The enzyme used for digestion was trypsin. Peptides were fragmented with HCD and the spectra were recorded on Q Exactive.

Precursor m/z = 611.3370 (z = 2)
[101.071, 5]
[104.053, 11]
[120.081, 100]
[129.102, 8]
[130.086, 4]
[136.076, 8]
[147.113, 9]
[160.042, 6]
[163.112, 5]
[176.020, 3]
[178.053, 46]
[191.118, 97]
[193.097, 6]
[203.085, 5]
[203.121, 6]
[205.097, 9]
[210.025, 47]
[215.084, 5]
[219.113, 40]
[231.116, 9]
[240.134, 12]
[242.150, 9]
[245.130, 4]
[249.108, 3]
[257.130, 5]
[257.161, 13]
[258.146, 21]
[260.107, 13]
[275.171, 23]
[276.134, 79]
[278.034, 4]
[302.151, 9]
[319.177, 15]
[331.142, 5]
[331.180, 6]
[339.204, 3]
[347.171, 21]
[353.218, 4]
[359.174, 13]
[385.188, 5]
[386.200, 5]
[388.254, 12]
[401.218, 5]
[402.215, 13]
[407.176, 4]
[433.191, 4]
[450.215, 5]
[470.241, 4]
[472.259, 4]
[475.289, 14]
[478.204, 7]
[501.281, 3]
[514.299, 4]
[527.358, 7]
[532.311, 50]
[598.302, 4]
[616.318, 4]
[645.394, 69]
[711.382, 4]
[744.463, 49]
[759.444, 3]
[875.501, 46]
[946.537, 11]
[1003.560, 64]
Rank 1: AFGAMVIGSIQK
Probability correct: 0.99
Modified residues: none
Mass error: +0.6 ppm
Matched intensity: 77%
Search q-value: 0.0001
Order not shown by the fragments: A1-F2
Fragment annotation: 101.071 is imm. Q, 104.053 is imm. M, 120.081 is imm. F, 129.102 is y1-18, 130.086 is y1-17, 147.113 is y1, 191.118 is a2, 203.085 is internal AM, 203.121 is internal MV-28, 205.097 is internal FG, 219.113 is b2, 231.116 is internal MV, 242.150 is internal IQ, 257.161 is y2-18, 258.146 is y2-17, 260.107 is internal GAM, 275.171 is y2, 276.134 is b3, 302.151 is internal AMV, 319.177 is a4, 347.171 is b4, 359.174 is internal GAMV, 388.254 is y3, 407.176 is internal FGAM, 475.289 is y4, 514.299 is y5-18, 532.311 is y5, 645.394 is y6, 744.463 is y7, 875.501 is y8, 946.537 is y9, 1003.560 is y10